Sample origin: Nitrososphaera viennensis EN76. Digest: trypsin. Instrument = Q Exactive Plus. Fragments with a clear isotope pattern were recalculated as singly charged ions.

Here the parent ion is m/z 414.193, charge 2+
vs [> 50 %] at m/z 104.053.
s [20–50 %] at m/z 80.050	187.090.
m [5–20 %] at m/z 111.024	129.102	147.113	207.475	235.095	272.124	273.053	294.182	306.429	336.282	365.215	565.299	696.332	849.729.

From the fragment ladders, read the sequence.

The precursor appears at m/z 414.193 with charge 2+; its neutral mass is 826.371 Da.

y ladder (C-terminus first), start = water + proton (19.018):
y1 147.113: +128.095 = K
y2 294.182: +147.069 = F
y3 365.215: +71.033 = A
y5 565.299: +200.084 = possibly A + E (order not shown)
y6 696.332: +131.033 = M
From the last y ion up to MH+: 131.05 = M

Sequence with mass gaps: MM(200.084 Da)AFK.

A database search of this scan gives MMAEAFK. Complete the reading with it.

200.084: AE, 200.080 by calculation
Its calculated mass is 826.372 Da, and the precursor gives 826.371.

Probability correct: 0.99
Fragment ions: 147.113 y1, 294.182 y2, 365.215 y3, 565.299 y5, 696.332 y6, 129.102 y1-H2O, 235.095 a2, 272.124 internal AEA, 104.053 imm M